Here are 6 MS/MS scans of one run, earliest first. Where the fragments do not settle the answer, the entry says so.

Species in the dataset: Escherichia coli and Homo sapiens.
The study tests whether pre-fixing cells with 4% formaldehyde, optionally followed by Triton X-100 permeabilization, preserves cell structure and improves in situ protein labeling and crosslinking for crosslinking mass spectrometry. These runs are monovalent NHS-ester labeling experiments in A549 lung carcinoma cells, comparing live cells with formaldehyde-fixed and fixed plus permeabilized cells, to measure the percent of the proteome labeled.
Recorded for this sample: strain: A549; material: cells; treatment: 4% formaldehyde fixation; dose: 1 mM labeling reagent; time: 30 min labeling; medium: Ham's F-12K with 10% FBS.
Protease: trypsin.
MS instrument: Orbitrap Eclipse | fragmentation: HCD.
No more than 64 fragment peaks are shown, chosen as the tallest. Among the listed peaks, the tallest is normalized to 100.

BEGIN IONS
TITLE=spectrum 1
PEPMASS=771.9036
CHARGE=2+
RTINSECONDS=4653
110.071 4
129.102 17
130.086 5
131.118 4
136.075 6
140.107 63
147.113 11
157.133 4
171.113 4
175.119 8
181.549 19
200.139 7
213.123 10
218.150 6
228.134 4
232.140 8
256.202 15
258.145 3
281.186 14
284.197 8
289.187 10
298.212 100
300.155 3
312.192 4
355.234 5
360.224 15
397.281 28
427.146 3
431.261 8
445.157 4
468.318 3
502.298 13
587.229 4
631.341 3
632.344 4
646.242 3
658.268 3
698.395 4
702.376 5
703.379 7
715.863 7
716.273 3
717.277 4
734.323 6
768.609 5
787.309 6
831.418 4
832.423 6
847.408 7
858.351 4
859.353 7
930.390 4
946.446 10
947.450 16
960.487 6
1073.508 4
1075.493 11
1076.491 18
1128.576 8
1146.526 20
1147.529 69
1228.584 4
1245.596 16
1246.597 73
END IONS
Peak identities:
147.11	y1 +K
218.15	y2 +A
289.19	y3 +A
360.22	y4 +A
431.26	y5 +A
502.30	y6 +A
631.34	y7 +E
702.38	y8 +A
831.42	y9 +E
946.45	y10 +D
1075.49	y11 +E
1146.53	y12 +A
1245.60	y13 +V
298.21	b2 +IK(+56.03)
397.28	b3 +V
468.32	b4 +A
129.10	y1-H2O
130.09	y1-NH3
200.14	y2-H2O
281.19	b2-NH3
300.16	internal-VAE
355.23	internal-K(+56.03)VA
445.16	internal-AEDE
Best candidate: IK(+56.03)VAEDEAEAAAAAK (prob. 90%)
Modifications: propionylation on K2 | Share of listed intensity explained: 42% | Order taken from the database: I1-K2

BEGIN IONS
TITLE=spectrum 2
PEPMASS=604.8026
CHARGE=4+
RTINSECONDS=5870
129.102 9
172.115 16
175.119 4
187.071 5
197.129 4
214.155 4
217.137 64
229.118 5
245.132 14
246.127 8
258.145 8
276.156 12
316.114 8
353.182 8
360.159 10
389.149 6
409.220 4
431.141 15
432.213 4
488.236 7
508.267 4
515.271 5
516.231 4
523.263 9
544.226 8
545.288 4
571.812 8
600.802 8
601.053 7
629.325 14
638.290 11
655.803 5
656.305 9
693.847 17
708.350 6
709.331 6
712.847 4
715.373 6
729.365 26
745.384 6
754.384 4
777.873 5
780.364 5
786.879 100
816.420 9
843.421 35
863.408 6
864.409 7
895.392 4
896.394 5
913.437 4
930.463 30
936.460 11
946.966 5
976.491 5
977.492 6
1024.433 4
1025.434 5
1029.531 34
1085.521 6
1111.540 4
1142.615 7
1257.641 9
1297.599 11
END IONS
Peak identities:
175.12	y1 +R
409.22	y3 +YA
523.26	y4 +N
638.29	y5 +N(+0.98)
709.33	y6 +A
780.36	y7 +A
895.39	y8 +D
1024.43	y9 +E
655.80	y12^2 +TGK
508.27	b4-H2O
863.41	b7-NH3
976.49	b8-NH3
545.29	b9-NH3^2
214.16	a2
977.49	b8-NH3 13C
Best candidate: QLFHPEQLITGKEDAAN(+0.98)NYAR (prob. 85%); alternatively QLFHPEQLITGKEDAANN(+0.98)YAR (prob. 5%)
The doubt is over which residue is modified.
Modifications: deamidation on N17 | Share of listed intensity explained: 11% | Order taken from the database: Q1-I9, T10-K12, Y19-A20

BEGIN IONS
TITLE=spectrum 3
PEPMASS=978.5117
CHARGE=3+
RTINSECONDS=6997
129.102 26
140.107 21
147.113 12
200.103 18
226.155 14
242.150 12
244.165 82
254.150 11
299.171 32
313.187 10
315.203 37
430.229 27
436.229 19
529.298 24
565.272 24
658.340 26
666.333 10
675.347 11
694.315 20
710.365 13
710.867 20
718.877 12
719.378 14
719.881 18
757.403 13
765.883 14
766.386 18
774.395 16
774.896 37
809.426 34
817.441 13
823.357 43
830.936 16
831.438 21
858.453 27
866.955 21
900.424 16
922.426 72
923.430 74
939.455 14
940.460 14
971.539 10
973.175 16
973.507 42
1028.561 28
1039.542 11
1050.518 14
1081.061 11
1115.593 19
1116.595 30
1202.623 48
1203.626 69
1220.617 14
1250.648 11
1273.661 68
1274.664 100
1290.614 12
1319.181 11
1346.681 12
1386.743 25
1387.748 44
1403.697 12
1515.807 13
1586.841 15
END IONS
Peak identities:
147.11	y1 +K
244.17	y2 +P
315.20	y3 +A
430.23	y4 +D
529.30	y5 +V
658.34	y6 +E
757.40	y7 +V
858.45	y8 +T
971.54	y9 +L
1028.56	y10 +G
1115.59	y11 +S
1202.62	y12 +S
1273.66	y13 +A
1386.74	y14 +I
299.17	b2 +K(+56.03)N
436.23	b3 +H
565.27	b4 +E
694.32	b5 +E
823.36	b6 +E
922.43	b7 +V
1050.52	b8 +K
1220.62	b10 +GL
710.37	b12^2 +QA
774.40	b13^2 +Q
830.94	b14^2 +I
129.10	y1-H2O
226.16	y2-H2O
666.33	b11-NH3^2
765.88	b13-NH3^2
200.10	internal-QA
242.15	internal-LQ
313.19	internal-LQA
710.87	b12^2 13C
766.39	b13-NH3^2 13C
831.44	b14^2 13C
923.43	b7 13C
1203.63	y12 13C
1274.66	y13 13C
Best candidate: K(+56.03)NHEEEVKGLQAQIASSGLTVEVDAPK (prob. 85%); alternatively (+56.03)-KNHEEEVKGLQAQIASSGLTVEVDAPK (prob. 5%)
The doubt is over which residue is modified.
Modifications: propionylation on K1 | Share of listed intensity explained: 71% | Order taken from the database: K1-N2, G9-L10, Q11-A12

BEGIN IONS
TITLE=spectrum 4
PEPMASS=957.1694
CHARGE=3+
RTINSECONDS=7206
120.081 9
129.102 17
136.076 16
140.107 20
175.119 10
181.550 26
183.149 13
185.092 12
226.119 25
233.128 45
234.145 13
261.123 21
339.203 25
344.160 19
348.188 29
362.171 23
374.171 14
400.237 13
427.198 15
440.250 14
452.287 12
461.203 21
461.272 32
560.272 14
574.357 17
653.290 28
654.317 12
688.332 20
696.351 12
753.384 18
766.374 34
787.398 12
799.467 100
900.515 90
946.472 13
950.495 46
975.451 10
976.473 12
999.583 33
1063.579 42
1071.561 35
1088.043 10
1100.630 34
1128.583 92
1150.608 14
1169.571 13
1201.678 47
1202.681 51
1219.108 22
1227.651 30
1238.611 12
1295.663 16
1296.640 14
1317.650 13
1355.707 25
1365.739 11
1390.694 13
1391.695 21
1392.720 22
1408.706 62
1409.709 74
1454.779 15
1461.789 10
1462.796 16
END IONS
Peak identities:
234.15	y2 +SK
348.19	y3 +N
461.27	y4 +I
574.36	y5 +I
799.47	y7 +PQ
400.24	y7^2
900.52	y8 +T
999.58	y9 +V
1100.63	y10 +T
1201.68	y11 +T
1461.79	y13 +PY
1408.71	b13
753.38	b14^2 +P
129.10	y1-H2O
1391.70	b13-NH3
696.35	b13-NH3^2
226.12	internal-PQ
233.13	internal-PY-CO
261.12	internal-PY
339.20	internal-PQI
344.16	internal-PYT-H2O
362.17	internal-PYT
440.25	internal-TPQI
452.29	internal-PQII
136.08	Y immonium
1202.68	y11 13C
1409.71	b13 13C
1462.80	y13 13C
Best candidate: IAESNHIK(+57.02)LSGSNPYTTVTPQIINSK (prob. 50%); alternatively IAESNH(+57.02)IKLSGSNPYTTVTPQIINSK (prob. 15%)
The doubt is over which residue is modified.

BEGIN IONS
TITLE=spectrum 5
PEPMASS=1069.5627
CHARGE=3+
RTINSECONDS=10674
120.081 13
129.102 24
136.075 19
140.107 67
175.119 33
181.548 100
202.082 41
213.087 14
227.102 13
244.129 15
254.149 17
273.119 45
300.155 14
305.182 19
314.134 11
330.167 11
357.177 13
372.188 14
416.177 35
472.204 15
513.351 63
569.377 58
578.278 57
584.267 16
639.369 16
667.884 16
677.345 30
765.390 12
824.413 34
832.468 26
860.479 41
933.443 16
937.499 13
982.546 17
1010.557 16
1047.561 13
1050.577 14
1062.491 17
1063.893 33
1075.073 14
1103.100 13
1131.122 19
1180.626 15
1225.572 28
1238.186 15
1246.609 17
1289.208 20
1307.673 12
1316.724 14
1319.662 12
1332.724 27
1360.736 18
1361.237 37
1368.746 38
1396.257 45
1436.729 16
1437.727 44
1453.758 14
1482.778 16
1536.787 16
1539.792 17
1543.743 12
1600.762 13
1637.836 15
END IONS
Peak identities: none
Best candidate: unidentified

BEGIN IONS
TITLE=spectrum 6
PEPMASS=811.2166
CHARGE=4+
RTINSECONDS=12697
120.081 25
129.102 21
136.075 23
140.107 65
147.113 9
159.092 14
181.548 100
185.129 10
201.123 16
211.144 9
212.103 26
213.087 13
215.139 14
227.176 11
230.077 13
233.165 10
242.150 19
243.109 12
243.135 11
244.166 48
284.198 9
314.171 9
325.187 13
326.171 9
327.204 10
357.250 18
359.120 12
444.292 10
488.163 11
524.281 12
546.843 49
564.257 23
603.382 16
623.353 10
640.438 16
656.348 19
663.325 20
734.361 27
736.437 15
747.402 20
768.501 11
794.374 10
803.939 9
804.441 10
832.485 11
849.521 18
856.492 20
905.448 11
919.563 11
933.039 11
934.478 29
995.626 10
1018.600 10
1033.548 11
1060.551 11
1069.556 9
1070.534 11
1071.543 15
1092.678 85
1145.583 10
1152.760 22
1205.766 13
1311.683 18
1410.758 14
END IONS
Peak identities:
147.11	y1 +K
244.17	y2 +P
357.25	y3 +L
640.44	y6 +AVL
768.50	y7 +Q
995.63	y9 +NI
1092.68	y10 +P
546.84	y10^2
1205.77	y11 +L
603.38	y11^2
230.08	b2 +ND
359.12	b3 +E
488.16	b4 +E
1069.56	b9
1311.68	b11 +GK(+57.02)
656.35	b11^2
1410.76	b12 +V
129.10	y1-H2O
747.40	b13-H2O^2
803.94	b14-H2O^2
804.44	b14-NH3^2
243.11	internal-QGG
284.20	internal-LLG
325.19	internal-LPN
327.20	internal-GGVL
524.28	internal-PNIQA
623.35	internal-PNIQAV
Best candidate: NDEELNKLLGK(+57.02)VTIAQGGVLPNIQAVLLPK (prob. 35%)